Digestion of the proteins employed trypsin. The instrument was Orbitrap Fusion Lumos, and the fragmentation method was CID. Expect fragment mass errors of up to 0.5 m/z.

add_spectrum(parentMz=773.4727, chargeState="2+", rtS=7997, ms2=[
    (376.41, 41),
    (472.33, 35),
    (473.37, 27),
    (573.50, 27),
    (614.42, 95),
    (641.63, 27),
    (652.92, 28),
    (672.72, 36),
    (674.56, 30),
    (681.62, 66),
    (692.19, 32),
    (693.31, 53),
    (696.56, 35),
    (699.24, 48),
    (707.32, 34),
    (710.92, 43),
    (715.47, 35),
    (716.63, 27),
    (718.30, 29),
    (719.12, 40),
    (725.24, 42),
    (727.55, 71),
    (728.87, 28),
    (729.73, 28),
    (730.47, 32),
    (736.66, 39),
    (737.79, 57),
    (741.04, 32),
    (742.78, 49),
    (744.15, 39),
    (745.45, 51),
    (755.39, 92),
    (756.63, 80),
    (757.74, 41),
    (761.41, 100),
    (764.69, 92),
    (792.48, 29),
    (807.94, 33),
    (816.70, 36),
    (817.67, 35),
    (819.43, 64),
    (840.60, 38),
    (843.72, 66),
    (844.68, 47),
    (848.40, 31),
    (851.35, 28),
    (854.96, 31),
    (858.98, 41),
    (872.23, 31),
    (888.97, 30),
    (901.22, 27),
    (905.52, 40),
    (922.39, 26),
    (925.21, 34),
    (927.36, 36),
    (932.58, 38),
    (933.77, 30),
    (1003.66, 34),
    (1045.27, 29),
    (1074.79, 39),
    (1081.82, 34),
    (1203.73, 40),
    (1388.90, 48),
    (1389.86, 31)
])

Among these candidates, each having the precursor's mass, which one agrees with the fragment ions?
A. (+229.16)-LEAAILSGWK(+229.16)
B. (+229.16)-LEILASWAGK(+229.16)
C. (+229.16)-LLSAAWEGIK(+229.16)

The answer is A. Matched b and y ions: 11 for A, 5 for B and 5 for C.

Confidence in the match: very strong
Assigned peaks:
614.42,b4
764.69,prec-H2O²⁺
727.55,b5
819.43,y5
376.41,y1
1203.73,y9
1074.79,y8
932.58,y6
840.60,b6
472.33,b2
1003.66,y7